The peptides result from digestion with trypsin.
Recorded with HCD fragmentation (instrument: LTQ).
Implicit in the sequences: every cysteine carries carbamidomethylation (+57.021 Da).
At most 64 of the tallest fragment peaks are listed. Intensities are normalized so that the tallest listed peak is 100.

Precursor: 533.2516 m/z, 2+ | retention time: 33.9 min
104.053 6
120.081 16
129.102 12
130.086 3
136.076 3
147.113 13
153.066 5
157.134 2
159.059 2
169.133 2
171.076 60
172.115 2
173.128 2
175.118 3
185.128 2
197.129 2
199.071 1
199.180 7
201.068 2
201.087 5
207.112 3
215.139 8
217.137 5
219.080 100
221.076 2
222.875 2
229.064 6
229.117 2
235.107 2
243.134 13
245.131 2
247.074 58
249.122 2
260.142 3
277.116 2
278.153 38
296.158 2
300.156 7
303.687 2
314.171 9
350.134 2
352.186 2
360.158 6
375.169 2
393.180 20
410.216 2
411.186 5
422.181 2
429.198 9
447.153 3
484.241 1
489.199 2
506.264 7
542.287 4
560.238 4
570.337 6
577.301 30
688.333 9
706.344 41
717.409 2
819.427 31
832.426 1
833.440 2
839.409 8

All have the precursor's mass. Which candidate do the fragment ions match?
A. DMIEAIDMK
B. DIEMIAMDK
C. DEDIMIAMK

A - DMIEAIDMK. For the b and y ions, the match counts are 12 for A, 5 for B and 2 for C.

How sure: confident, 99%
Fragment matches:
* 104.05 = imm M
* 129.10 = y1-H2O
* 130.09 = y1-NH3
* 147.11 = y1
* 157.13 = int. AI-CO
* 185.13 = int. AI
* 201.09 = int. EA
* 215.14 = int. IE-CO
* 217.14 = int. MI-CO
* 219.08 = a2
* 229.06 = b2-H2O
* 229.12 = int. ID
* 243.13 = int. IE
* 245.13 = int. MI
* 247.07 = b2
* 260.14 = y2-H2O
* 278.15 = y2
* 296.16 = int. IEA-H2O
* 300.16 = int. AID
* 314.17 = int. IEA
* 360.16 = b3
* 375.17 = y3-H2O
* 393.18 = y3
* 410.22 = y7++
* 429.20 = int. EAID
* 489.20 = b4
* 506.26 = y4
* 560.24 = b5
* 577.30 = y5
* 688.33 = y6-H2O
* 706.34 = y6
* 819.43 = y7